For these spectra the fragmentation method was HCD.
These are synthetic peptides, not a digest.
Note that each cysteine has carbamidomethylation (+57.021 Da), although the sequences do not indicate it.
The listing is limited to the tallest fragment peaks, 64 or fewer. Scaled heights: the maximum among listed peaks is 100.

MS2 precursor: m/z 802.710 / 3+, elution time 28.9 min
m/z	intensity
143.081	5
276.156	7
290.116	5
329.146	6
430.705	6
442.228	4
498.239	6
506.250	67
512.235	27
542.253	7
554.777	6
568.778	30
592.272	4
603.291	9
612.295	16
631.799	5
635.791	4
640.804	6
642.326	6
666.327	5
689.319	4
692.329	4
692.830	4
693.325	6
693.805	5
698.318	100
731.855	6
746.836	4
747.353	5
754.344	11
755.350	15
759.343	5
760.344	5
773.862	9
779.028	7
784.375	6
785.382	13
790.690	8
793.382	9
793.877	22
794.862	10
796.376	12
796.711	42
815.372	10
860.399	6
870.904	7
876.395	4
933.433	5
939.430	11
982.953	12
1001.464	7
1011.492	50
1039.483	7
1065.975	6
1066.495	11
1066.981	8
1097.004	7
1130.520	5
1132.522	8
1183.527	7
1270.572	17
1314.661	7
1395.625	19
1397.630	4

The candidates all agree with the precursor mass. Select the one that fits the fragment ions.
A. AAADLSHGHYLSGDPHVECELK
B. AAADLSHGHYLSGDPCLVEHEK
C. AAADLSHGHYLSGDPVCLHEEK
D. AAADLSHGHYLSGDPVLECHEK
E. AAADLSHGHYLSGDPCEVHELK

Candidate C. Matching the b and y ions to the spectrum gives 29 for A, 31 for B, 35 for C, 32 for D and 28 for E.

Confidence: 99%
Fragment annotation:
698.318 b14(2+)
506.250 y8(2+)
1011.492 y8
796.711 prec-H2O(3+)
568.778 b11(2+)
512.235 b10(2+)
1395.625 b14
1270.572 y11
612.295 b12(2+)
755.350 y20(3+)
796.376 b16(2+)
982.953 y17(2+)
939.430 y16(2+)
815.372 y6
603.291 b12-H2O(2+)
773.862 y13(2+)
1132.522 y20(2+)
1183.527 y10
779.028 y21(3+)
1039.483 y18(2+)
1097.004 y19(2+)
542.253 y4
276.156 y2
870.904 y15(2+)
1001.464 b19(2+)
329.146 b4
430.705 b9(2+)
860.399 b9
1065.975 b20(2+)
640.804 b13(2+)
666.327 b7
631.799 b13-H2O(2+)
143.081 b2
1130.520 b21(2+)
876.395 b17(2+)
746.836 b15(2+)
635.791 y11(2+)
689.319 b14-H2O(2+)
442.228 b5
592.272 y10(2+)
692.830 y12(2+) 13C
692.329 y12(2+)